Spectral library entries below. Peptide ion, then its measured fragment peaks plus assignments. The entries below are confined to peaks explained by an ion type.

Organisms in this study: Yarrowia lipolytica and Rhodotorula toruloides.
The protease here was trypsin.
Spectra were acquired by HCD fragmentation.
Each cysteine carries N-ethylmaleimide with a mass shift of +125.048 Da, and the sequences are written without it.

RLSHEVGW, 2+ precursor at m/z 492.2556
mz=110.071 y=4 ion=imm(H)
mz=159.091 y=14 ion=imm(W)
mz=201.123 y=2 ion=internal LS
mz=205.097 y=24 ion=y1
mz=244.107 y=6 ion=y2-H2O
mz=247.645 y=15 ion=b4(2+)
mz=262.118 y=50 ion=y2
mz=312.166 y=100 ion=b5(2+)
mz=357.224 y=3 ion=b3
mz=361.186 y=6 ion=y3
mz=361.701 y=52 ion=b6(2+)
mz=381.209 y=4 ion=b7-H2O(2+)
mz=390.211 y=51 ion=b7(2+)
mz=483.251 y=17 ion=parent-H2O(2+)
mz=494.283 y=31 ion=b4
mz=623.325 y=62 ion=b5
mz=694.396 y=7 ion=a6
mz=722.393 y=37 ion=b6
mz=779.414 y=24 ion=b7
Chance of being right: 0.95

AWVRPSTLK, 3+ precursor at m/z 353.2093
mz=129.101 y=31 ion=y1-H2O
mz=130.085 y=37 ion=y1-NH3
mz=147.112 y=41 ion=y1
mz=159.091 y=20 ion=imm(W)
mz=230.128 y=38 ion=a2
mz=256.176 y=8 ion=internal VR
mz=258.122 y=14 ion=b2
mz=260.196 y=9 ion=y2
mz=268.128 y=3 ion=internal PST-H2O
mz=286.141 y=2 ion=internal PST
mz=351.218 y=6 ion=y6(2+)
mz=391.747 y=3 ion=y7-H2O(2+)
mz=400.752 y=100 ion=y7(2+)
mz=440.260 y=4 ion=internal VRPS
mz=442.252 y=7 ion=internal WVR
mz=448.275 y=2 ion=y4
mz=484.787 y=2 ion=y8-H2O(2+)
mz=485.278 y=5 ion=y8-NH3(2+)
mz=493.792 y=41 ion=y8(2+)
mz=545.328 y=12 ion=y5
mz=684.401 y=2 ion=y6-NH3
mz=701.429 y=5 ion=y6
mz=800.497 y=6 ion=y7
Chance of being right: 0.99

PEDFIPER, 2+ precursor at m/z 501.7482
mz=175.118 y=17 ion=y1
mz=199.107 y=37 ion=a2
mz=227.102 y=32 ion=b2
mz=342.130 y=28 ion=b3
mz=384.187 y=8 ion=y3-NH3
mz=401.212 y=59 ion=y3
mz=461.202 y=10 ion=a4
mz=489.198 y=18 ion=b4
mz=492.744 y=11 ion=parent-H2O(2+)
mz=514.298 y=16 ion=y4
mz=574.288 y=8 ion=a5
mz=602.282 y=7 ion=b5
mz=661.366 y=33 ion=y5
mz=776.392 y=100 ion=y6
mz=887.422 y=6 ion=y7-H2O
mz=905.434 y=71 ion=y7
Chance of being right: 0.99